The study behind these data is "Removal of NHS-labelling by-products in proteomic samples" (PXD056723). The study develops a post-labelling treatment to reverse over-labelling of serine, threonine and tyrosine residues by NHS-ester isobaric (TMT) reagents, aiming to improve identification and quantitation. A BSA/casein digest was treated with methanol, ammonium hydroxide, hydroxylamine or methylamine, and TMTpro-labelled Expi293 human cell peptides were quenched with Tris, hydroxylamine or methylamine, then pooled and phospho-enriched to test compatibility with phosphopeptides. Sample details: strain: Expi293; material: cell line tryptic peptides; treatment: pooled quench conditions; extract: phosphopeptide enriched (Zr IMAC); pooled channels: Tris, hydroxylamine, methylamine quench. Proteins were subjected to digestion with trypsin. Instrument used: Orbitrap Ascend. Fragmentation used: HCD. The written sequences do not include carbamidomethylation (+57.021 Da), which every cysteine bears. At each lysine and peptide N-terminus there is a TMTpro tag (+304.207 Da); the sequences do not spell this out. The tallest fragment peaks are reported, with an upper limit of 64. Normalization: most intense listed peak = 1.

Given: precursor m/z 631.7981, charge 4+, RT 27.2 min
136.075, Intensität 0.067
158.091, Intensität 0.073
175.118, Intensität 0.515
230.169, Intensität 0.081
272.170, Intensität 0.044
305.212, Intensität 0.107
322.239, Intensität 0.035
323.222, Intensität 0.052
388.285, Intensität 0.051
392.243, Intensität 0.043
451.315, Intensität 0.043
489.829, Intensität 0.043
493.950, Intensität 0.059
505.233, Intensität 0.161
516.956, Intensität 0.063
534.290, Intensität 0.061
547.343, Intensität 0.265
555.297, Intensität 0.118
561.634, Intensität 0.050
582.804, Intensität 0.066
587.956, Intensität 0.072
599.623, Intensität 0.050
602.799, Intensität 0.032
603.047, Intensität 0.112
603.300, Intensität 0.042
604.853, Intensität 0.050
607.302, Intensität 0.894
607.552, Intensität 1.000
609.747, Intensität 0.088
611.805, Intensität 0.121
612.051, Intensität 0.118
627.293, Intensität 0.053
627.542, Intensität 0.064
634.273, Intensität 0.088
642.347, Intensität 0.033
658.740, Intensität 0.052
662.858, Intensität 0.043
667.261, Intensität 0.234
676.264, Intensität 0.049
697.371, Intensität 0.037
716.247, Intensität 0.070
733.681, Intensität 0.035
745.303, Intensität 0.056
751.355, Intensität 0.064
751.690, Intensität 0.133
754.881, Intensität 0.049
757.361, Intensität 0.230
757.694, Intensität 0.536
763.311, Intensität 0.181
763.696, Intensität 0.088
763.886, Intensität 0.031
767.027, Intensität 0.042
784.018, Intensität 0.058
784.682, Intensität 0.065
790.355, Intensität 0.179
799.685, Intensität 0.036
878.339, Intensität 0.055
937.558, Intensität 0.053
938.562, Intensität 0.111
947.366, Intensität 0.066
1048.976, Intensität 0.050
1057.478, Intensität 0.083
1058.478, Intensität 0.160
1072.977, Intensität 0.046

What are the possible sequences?
QKIDDRDS[Phospho]DEEGASDR, 0.99

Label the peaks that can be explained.
y1-NH3 158.09
y1 175.12
whole tag 305.21
b3++ 489.83
b7+++ 493.95
y5 505.23
b4++ 547.34
b9+++ 587.96
b5++ 604.85
p-H3PO4++++ 607.30
p-H3PO4++++ isotope 607.55
y11-H3PO4++ 609.75
p-H2O++++ 627.29
p-NH3++++ 627.54
y6 634.27
y11++ 658.74
y12-H3PO4++ 667.26
y12++ 716.25
y7-H2O 745.30
y7 763.31
b15+++ 784.02
y8 878.34
y9-H3PO4 947.37

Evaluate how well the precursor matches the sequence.
Calculated m/z: 631.8007; error: -4.1 ppm.